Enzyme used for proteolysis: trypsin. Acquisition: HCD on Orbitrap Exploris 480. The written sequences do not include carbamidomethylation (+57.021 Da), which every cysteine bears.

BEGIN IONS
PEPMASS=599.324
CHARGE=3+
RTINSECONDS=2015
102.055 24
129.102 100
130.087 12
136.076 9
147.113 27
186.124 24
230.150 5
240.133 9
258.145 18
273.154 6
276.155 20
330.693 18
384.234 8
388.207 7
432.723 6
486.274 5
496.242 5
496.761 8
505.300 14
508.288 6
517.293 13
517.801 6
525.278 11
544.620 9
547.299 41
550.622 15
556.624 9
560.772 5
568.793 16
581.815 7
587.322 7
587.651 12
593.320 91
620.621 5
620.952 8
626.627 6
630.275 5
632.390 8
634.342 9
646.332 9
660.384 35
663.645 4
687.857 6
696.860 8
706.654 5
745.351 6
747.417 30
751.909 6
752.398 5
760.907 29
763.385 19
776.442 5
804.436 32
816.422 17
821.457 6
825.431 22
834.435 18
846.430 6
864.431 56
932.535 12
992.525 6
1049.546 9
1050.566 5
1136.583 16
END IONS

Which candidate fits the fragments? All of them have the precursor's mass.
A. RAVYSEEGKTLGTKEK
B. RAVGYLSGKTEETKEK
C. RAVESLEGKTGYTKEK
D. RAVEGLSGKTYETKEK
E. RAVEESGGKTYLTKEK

B
The b and y ion matches total 8 for A, 26 for B, 7 for C, 9 for D and 7 for E.

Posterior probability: 0.99
Peak assignments:
147.113: y1
276.155: y2
505.300: y4
634.342: y5
763.385: y6
864.431: y7
432.723: y7^2+
992.525: y8
496.761: y8^2+
1049.546: y9
525.278: y9^2+
1136.583: y10
568.793: y10^2+
384.234: b4
547.299: b5
660.384: b6
330.693: b6^2+
747.417: b7
804.436: b8
932.535: b9
517.293: b10^2+
581.815: b11^2+
646.332: b12^2+
696.860: b13^2+
760.907: b14^2+
825.431: b15^2+
129.102: y1-H2O
130.087: y1-NH3
258.145: y2-H2O
846.430: y7-H2O
508.288: b10-H2O^2+
687.857: b13-H2O^2+
751.909: b14-H2O^2+
752.398: b14-NH3^2+
816.422: b15-H2O^2+
632.390: a6
776.442: a8
593.320: p-H2O^3+
186.124: int. GK
230.150: int. KT
273.154: int. SGK
102.055: immonium E
136.076: immonium Y